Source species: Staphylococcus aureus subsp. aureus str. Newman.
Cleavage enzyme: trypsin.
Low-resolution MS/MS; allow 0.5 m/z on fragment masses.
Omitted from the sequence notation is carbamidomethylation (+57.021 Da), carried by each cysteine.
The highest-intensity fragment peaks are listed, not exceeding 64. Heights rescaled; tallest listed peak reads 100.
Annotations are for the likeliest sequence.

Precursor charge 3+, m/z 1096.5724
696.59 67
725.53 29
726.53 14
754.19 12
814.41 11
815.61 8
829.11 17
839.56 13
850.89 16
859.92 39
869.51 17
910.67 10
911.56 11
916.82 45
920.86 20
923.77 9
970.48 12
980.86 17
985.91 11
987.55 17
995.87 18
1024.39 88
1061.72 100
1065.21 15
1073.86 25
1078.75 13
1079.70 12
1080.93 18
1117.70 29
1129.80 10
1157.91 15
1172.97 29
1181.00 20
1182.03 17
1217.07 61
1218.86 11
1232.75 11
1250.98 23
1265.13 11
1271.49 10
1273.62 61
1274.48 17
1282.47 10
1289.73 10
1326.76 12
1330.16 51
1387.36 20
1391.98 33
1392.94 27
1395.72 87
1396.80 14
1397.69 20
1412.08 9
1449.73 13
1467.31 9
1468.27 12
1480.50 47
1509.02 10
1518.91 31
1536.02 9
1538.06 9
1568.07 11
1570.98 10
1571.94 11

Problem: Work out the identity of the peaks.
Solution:
y20++: 1024.39
y27++: 1395.72
y14++: 696.59
y24++: 1217.07
y25++: 1273.62
y26++: 1330.16
y29++: 1480.50
y18++: 916.82
y17++: 859.92
y14+: 1391.98
y14+ 13C: 1392.94
y21++: 1073.86
y23++: 1181.00
y10+: 987.55
y19++: 980.86
b15+ 13C: 1571.94
b15+: 1570.98

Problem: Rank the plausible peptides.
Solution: DNVGIMILAQSVSQNPNDPHLGHALAVVGNAK(+8.01) (prob. 99%)

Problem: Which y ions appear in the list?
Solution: y10, y14, y17, y18, y19, y20, y21, y23, y24, y25, y26, y27 and y29.

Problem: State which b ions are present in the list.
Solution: b15.